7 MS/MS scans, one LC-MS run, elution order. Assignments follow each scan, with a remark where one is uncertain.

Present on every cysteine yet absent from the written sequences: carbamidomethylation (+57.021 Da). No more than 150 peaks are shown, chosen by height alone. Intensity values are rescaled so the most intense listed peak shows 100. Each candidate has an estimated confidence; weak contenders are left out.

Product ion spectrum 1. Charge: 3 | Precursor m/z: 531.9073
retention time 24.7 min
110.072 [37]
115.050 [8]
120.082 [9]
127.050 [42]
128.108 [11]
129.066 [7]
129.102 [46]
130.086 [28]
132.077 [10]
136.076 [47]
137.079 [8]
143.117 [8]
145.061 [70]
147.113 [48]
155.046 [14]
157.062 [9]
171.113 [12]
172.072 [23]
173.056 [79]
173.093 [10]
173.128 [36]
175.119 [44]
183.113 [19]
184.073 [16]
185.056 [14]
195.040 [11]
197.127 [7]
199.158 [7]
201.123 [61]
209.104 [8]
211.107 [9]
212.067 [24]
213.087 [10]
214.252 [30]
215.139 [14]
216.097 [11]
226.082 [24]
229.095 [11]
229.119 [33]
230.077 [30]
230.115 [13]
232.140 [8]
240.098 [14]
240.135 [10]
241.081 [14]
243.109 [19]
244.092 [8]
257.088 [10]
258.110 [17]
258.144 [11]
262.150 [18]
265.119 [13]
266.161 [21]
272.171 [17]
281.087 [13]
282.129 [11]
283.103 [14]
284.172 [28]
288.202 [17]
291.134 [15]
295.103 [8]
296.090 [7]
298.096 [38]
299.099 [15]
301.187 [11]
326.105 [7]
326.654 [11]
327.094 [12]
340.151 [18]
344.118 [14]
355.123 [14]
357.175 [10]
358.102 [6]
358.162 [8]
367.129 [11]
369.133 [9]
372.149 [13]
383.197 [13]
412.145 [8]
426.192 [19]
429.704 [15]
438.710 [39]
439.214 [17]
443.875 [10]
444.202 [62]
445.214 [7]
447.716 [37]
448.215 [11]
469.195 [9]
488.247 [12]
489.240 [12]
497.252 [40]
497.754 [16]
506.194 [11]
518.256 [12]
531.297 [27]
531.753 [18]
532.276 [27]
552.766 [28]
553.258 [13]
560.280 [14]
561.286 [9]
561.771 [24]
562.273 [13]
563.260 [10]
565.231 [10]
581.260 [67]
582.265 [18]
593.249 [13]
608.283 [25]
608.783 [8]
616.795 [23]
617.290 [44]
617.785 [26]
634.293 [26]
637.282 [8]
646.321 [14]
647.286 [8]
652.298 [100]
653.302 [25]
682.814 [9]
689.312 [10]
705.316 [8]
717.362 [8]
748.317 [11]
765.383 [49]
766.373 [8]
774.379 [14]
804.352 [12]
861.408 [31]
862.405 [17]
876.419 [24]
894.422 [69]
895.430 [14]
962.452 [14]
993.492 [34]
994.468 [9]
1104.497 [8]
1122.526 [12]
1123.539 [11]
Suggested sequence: N[+0.9840]GGNQEVEIAHCHK
Confidence in the match: strong, 90%
Other contenders: NGGN[+0.9840]QEVEIAHCHK (very weak, 5%)
Explained intensity: 60%
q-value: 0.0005
Protein: cAMP-dependent protein kinase type II-alpha regulatory subunit (Prkar2a, P12367)
Organism: Mus musculus
Fragment ions (first sequence):
y1 147.113
y2 284.172
y3 444.202
y4 581.260
y4 2+ 291.134
y5 652.298
y5 2+ 326.654
y6 765.383
y6 2+ 383.197
y7 894.422
y7 2+ 447.716
y8 993.492
y8 2+ 497.252
y9 1122.526
y9 2+ 561.771
b2 173.056
b3 230.077
b4 344.118
y1-H2O 129.102
y1-NH3 130.086
y2-H2O 266.161
y3-H2O 426.192
y7-H2O 876.419
y7-H2O 2+ 438.710
y8-H2O 2+ 488.247
y9-H2O 2+ 552.766
y9-NH3 2+ 553.258
y10-H2O 2+ 616.795
y10-NH3 2+ 617.290
b2-H2O 155.046
b3-H2O 212.067
b4-NH3 327.094
a2 145.061
int. GG 115.050
int. GN 172.072
int. EV-CO 201.123
int. AH 209.104
int. EV-H2O 211.107
int. GGN 229.095
int. EV 229.119
int. QE-CO 230.115
int. QE-H2O 240.098
int. NQ 243.109
int. QE 258.110
int. HC 298.096
int. EVE-H2O 340.151
int. QEV 357.175
int. EVE 358.162
int. AHC 369.133
int. NQE 372.149
int. AHCH 506.194
H immonium 110.072
int. HC isotope 299.099
y7-H2O 2+ isotope 439.214
y7 2+ isotope 448.215
y8 2+ isotope 497.754
y9 2+ isotope 562.273
y4 isotope 582.265
y5 isotope 653.302
y7 isotope 895.430
y9 isotope 1123.539

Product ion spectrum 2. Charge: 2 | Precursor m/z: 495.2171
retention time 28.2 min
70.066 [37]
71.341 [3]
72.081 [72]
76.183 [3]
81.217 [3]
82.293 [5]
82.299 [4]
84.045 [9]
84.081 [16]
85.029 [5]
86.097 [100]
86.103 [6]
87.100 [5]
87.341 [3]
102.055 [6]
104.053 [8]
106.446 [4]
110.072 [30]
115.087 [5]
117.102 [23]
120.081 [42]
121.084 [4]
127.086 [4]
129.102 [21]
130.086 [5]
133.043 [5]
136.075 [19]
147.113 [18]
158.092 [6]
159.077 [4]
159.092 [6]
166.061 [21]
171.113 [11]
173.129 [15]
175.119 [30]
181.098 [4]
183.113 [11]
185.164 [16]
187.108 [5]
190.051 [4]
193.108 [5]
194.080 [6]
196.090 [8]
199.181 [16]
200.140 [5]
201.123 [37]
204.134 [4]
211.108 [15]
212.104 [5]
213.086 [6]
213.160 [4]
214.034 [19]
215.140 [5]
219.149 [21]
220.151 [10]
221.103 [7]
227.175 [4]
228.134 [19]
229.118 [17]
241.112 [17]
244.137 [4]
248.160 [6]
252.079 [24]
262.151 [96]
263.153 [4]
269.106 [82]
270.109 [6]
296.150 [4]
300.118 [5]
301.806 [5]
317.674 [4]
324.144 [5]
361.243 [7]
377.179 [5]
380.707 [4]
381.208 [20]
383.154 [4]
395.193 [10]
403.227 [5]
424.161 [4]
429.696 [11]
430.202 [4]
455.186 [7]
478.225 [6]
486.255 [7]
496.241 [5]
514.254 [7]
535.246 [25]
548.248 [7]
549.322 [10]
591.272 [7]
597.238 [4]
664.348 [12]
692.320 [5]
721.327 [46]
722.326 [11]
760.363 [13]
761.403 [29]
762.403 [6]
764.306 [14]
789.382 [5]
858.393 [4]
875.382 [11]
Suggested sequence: MHWGTDSR
Confidence in the match: very strong, 99%
Explained intensity: 29%
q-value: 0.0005
Termini: one end was not made by the enzyme
Fragment ions:
y1 175.119
y2 262.151
y3 377.179
y4 478.225
y5 535.246
y6 721.327
y7 858.393
y7 2+ 429.696
b2 269.106
b3 455.186
y1-NH3 158.092
y2-H2O 244.137
a2 241.112
M immonium 104.053
H immonium 110.072
W immonium 159.092
y2 isotope 263.153
b2 isotope 270.109
y6 isotope 722.326

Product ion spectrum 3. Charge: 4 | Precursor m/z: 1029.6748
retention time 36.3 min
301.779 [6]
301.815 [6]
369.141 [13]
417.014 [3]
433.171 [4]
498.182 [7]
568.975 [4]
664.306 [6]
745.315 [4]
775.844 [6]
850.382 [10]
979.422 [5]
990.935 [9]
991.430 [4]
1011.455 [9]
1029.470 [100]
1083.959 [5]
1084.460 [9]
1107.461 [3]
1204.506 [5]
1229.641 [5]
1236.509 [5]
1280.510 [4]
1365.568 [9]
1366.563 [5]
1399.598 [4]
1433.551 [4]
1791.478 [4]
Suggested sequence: EEQEGETEAEGKEDEQEGETEAEGKEEQEGETEAESK at M+2
Confidence in the match: strong, 90%
Explained intensity: 37%
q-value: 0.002
Protein: Sodium/potassium/calcium exchanger 1 (Slc24a1, Q91WD8)
Organism: Mus musculus
Fragment ions:
y6 664.306
y8 850.382
y9 979.422
y10 1107.461
y11 1236.509
y12 1365.568
y14 2+ 775.844
y18 2+ 990.935
y20 2+ 1083.959
b3-H2O 369.141
b4-H2O 498.182
y18 2+ isotope 991.430
y20 2+ isotope 1084.460
y12 isotope 1366.563

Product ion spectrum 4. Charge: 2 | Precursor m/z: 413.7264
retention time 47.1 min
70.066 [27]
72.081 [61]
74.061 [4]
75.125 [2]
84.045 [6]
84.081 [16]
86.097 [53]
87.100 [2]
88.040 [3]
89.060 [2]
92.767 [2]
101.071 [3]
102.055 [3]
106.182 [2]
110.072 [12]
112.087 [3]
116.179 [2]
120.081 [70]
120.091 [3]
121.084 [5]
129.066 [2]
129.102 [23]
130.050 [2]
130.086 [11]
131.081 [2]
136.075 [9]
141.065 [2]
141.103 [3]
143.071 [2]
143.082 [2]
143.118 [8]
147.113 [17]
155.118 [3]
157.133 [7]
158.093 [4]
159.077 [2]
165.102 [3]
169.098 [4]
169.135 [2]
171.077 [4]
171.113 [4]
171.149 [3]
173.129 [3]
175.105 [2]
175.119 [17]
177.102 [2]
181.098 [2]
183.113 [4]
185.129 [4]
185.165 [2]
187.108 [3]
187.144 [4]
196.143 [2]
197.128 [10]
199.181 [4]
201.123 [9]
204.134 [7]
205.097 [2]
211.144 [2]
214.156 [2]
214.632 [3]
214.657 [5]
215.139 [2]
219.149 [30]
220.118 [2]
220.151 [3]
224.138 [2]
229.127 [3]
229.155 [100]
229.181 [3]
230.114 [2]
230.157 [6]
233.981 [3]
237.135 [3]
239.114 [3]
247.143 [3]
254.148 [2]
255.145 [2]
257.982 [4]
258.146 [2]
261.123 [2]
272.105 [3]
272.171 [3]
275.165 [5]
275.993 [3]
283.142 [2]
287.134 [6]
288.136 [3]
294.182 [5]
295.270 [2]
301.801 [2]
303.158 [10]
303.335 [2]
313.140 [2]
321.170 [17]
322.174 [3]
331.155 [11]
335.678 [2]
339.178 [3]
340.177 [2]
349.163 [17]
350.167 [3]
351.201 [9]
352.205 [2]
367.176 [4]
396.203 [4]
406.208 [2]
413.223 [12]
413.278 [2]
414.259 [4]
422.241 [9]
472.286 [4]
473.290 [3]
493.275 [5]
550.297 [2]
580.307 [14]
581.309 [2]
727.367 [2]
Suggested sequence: VFSAAGFK
Confidence in the match: strong, 95%
Explained intensity: 35%
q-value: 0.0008
Protein: Aspartate aminotransferase, cytoplasmic (Got1, P05201)
Organism: Mus musculus
Termini: one end was not made by the enzyme
Fragment ions:
y1 147.113
y2 294.182
y3 351.201
y4 422.241
y5 493.275
y6 580.307
y7 727.367
b2 247.143
y1-H2O 129.102
y1-NH3 130.086
a2 219.149
int. SAA 230.114
int. SAAG 287.134
V immonium 72.081
K-NH3 immonium 84.081
F immonium 120.081
F immonium isotope 121.084
a2 isotope 220.151
y3 isotope 352.205
y6 isotope 581.309

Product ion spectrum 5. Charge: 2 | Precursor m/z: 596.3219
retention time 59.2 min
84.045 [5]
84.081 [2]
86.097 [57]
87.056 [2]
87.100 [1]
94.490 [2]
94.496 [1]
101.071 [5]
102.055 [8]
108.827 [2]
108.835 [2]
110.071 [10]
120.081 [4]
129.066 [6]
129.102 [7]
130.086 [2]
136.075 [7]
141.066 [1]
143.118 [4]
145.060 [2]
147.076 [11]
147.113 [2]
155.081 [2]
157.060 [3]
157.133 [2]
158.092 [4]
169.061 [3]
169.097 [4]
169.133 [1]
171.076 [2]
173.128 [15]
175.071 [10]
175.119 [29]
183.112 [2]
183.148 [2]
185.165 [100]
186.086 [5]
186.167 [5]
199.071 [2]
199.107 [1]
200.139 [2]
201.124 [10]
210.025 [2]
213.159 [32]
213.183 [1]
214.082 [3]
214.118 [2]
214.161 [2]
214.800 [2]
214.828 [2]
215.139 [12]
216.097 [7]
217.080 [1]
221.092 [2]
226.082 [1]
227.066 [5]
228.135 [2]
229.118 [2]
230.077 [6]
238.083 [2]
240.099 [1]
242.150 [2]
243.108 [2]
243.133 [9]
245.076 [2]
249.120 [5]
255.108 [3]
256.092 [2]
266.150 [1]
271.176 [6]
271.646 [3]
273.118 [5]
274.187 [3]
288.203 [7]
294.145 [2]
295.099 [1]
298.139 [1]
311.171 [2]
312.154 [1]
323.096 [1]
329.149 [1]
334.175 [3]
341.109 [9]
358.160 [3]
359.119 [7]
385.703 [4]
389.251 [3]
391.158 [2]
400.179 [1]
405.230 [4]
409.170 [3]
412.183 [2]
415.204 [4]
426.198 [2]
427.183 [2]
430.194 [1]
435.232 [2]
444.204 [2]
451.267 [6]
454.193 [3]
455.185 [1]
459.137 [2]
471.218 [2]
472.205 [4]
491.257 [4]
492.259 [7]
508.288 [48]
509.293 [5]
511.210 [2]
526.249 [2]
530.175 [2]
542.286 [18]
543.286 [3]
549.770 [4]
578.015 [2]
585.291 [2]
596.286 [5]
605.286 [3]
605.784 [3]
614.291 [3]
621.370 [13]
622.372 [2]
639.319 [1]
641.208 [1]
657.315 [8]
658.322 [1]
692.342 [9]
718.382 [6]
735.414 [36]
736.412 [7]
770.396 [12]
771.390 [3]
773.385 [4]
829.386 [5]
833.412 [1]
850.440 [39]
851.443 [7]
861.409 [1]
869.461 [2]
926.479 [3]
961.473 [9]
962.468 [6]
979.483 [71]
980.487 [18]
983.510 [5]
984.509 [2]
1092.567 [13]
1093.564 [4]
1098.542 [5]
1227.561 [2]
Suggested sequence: VLEDNIGYLR
Confidence in the match: very strong, 99%
Explained intensity: 64%
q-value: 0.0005
Protein: Retinol-binding protein 3 (Rbp3, P49194)
Organism: Mus musculus
Termini: one end was not made by the enzyme
Fragment ions:
y1 175.119
y2 288.203
y3 451.267
y4 508.288
y5 621.370
y6 735.414
y7 850.440
y8 979.483
y9 1092.567
b2 213.159
y1-NH3 158.092
y2-NH3 271.176
y4-NH3 491.257
y6-NH3 718.382
y7-NH3 833.412
y8-H2O 961.473
a2 185.165
int. NI-CO 200.139
int. LE-CO 215.139
int. ED-CO 217.080
int. GY 221.092
int. ED-H2O 227.066
int. NI 228.135
int. DN 230.077
int. LE 243.133
int. ED 245.076
int. IGY 334.175
int. EDN-H2O 341.109
int. LED 358.160
int. EDN 359.119
int. DNIG 400.179
int. LEDN 472.205
E-H2O immonium 84.045
L/I immonium 86.097
N immonium 87.056
E immonium 102.055
Y immonium 136.075
L/I immonium isotope 87.100
a2 isotope 186.167
y4 isotope 509.293
y5 isotope 622.372
y6 isotope 736.412
y7 isotope 851.443
y8-H2O isotope 962.468
y8 isotope 980.487
y9 isotope 1093.564

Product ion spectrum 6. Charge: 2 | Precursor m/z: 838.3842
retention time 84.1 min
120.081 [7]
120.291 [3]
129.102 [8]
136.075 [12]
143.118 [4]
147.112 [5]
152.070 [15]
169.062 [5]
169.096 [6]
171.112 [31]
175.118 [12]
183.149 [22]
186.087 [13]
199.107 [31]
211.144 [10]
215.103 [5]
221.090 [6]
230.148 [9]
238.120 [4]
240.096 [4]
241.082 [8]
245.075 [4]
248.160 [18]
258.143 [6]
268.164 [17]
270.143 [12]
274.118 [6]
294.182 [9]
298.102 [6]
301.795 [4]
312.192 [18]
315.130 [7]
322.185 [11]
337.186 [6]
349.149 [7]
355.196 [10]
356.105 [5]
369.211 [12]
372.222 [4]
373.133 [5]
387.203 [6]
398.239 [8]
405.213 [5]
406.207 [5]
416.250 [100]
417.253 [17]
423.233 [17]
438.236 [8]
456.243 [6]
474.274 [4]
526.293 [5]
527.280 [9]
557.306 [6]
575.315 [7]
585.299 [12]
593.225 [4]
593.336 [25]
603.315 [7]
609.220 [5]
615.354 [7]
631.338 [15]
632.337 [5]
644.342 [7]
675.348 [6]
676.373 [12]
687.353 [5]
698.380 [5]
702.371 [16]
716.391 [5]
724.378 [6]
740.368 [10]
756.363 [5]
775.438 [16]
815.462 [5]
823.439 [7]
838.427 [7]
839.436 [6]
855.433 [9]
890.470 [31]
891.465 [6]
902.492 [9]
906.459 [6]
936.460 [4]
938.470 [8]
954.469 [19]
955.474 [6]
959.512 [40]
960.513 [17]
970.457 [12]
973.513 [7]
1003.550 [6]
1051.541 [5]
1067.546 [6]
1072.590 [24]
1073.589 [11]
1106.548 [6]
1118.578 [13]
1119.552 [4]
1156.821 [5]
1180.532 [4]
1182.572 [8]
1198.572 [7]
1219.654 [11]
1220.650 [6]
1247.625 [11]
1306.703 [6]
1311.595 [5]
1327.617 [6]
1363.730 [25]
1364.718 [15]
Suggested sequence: YGQEDIDVM[+31.9898]GLTFR
Confidence in the match: very weak, 35%
Fragment ions:
y1 175.118
y2 322.185
y3 423.233
y5 593.336
y6 756.363
y7 855.433
y8 970.457
y10 1198.572
y11 1327.617
b2 221.090
b3 349.149
b5 593.225
y3-NH3 406.207
F immonium 120.081
Y immonium 136.075

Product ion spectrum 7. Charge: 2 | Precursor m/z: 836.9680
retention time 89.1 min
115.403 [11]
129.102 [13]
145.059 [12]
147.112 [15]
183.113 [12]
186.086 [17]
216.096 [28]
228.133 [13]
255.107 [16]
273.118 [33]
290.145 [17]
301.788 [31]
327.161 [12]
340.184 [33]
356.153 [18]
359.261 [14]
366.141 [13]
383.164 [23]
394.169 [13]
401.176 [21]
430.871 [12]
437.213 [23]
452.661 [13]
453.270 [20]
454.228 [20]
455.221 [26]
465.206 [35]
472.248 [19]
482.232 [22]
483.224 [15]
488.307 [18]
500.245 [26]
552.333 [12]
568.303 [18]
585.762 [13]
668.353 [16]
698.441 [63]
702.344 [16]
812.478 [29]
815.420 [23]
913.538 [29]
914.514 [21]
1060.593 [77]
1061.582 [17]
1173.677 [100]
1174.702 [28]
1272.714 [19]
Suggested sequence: AGGSQVIFTNPLEIVK
Confidence in the match: very strong, 99%
Explained intensity: 63%
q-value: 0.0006
Termini: one end was not made by the enzyme
Fragment ions:
y1 147.112
y3 359.261
y4 488.307
y6 698.441
y7 812.478
y8 913.538
y9 1060.593
y10 1173.677
b3 186.086
b4 273.118
b5 401.176
b6 500.245
y1-H2O 129.102
b4-H2O 255.107
b5-H2O 383.164
b6-H2O 482.232
b6-NH3 483.224
a6 472.248
int. GS 145.059
int. SQ 216.096
int. QV 228.133
int. PLE 340.184
int. PLEI 453.270
int. NPLE 454.228
int. PLEIV 552.333

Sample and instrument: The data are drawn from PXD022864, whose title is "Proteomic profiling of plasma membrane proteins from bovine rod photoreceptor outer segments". Species in the dataset: Bos taurus and Mus musculus. The sample: material: retina serial section; section number: 3. Protein cleavage by trypsin. MS2 spectra: HCD, acquired on Q Exactive HF.